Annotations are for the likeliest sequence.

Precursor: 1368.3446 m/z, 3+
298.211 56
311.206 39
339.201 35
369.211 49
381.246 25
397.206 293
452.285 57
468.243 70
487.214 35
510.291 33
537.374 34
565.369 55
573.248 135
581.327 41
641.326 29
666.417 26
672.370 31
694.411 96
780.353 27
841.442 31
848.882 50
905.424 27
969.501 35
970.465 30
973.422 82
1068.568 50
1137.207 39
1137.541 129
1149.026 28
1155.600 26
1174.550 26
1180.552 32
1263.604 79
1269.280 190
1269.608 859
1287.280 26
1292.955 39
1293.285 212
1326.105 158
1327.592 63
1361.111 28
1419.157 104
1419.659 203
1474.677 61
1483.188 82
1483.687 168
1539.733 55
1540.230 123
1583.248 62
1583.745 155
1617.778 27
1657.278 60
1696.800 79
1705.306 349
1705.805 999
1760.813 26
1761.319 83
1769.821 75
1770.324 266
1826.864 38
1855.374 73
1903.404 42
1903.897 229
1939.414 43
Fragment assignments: 973.422: y7 | 487.214: y7^2 | 780.353: y12^2 | 848.882: y13^2 +H | 905.424: y14^2 +I | 1149.026: y18^2 | 1326.105: y21^2 +PQE | 1419.157: y23^2 +VS | 1483.188: y24^2 +Q | 1539.733: y25^2 +L | 1583.248: y26^2 +S | 1705.306: y28^2 +PF | 1769.821: y29^2 +E | 1903.404: y32^2 +PGI | 1292.955: y33^3 +A | 298.211: b3 +ILA | 452.285: b5 +PG | 565.369: b6 +I | 694.411: b7 +E | 1361.111: y22-NH3^2 | 1474.677: y24-NH3^2 | 1696.800: y28-NH3^2 | 1760.813: y29-H2O^2 | 1761.319: y29-NH3^2 | 537.374: a6 | 666.417: a7 | 339.201: int. LAPG | 397.206: int. PGIE | 641.326: int. PGIEPF | 672.370: int. PFSLQV | 1419.659: y23^2 13C | 1483.687: y24^2 13C | 1540.230: y25^2 13C | 1583.745: y26^2 13C | 1705.805: y28^2 13C | 1770.324: y29^2 13C
Suggested sequence: ILAPGIEPFSLQVSPQEMVQEIHQVLMDREDTC(+57.02)HR [0.90]
Matched intensity: 60%
Cleavages seen: 15 of 34
Measured neutral mass: 4102.012 Da

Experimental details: Species listed for the study: Homo sapiens and Mus musculus. The digesting enzyme was trypsin. MS used: Q Exactive.